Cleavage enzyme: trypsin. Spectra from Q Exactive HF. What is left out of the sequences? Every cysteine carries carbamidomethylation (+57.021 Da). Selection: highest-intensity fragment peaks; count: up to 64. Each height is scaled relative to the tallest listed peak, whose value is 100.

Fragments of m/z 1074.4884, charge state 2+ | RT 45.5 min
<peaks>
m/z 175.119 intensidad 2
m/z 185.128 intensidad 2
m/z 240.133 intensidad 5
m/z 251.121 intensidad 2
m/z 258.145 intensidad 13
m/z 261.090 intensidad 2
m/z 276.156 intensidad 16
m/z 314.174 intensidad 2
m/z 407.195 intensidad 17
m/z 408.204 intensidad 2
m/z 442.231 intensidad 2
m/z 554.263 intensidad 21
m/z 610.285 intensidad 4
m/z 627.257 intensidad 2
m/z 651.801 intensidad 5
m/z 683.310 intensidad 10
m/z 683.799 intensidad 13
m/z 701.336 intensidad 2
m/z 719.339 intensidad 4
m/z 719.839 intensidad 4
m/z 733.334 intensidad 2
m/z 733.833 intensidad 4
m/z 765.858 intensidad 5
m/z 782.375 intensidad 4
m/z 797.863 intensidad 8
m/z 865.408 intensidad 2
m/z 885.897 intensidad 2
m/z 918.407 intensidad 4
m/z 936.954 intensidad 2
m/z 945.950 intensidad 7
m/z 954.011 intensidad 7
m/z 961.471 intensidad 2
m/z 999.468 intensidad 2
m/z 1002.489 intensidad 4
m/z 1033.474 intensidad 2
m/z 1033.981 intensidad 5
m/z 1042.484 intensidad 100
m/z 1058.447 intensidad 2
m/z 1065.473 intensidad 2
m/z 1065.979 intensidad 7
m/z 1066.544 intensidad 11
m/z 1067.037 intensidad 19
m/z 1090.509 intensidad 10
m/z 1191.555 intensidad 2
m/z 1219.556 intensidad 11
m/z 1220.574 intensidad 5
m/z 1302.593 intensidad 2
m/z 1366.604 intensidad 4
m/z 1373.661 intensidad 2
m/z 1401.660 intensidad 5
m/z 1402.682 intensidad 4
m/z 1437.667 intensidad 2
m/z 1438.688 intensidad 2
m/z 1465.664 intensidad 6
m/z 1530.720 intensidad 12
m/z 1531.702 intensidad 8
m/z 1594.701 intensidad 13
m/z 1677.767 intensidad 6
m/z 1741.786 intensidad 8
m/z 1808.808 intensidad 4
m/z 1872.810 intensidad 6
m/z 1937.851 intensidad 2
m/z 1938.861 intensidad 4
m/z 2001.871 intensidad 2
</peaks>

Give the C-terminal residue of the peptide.
K = lysine.

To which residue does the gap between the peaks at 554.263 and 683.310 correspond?
A residue mass of 129.043, that of glutamate (E), matches the observed gap of 129.047.

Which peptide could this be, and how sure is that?
LAEQAERYEEM[Oxidation]VEFMEK 0.99

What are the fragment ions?
1042.484 (precursor-CH4SO++); 554.263 (y4); 407.195 (y3); 276.156 (y2); 258.145 (y2-H2O); 1594.701 (b13); 683.799 (b11++); 1219.556 (b10); 1090.509 (b9); 683.310 (y5); 797.863 (b13++); 1741.786 (b14); 1065.979 (precursor-NH3++); 1465.664 (b12); 1677.767 (b14-CH4SO); 1872.810 (b15); 1401.660 (b12-CH4SO); 1938.861 (b16-CH4SO iso1); 1808.808 (b15-CH4SO); 782.375 (y6); 610.285 (b10++); 1366.604 (b11); 1065.473 (precursor-H2O++); 261.090 (int ME); 1937.851 (b16-CH4SO); 2001.871 (b16); 1437.667 (a12); 865.408 (y7-CH4SO); 961.471 (b8); 185.128 (b2); 1302.593 (b11-CH4SO); 733.334 (b12++); 442.231 (b4); 314.174 (b3); 1058.447 (y8)

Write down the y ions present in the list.
y2, y3, y4, y5, y6 and y8.

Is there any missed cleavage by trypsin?
The chain stayed uncut after R7, which makes 1.

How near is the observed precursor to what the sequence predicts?
Calculated m/z 1074.4848 implies an error of +3.3 ppm.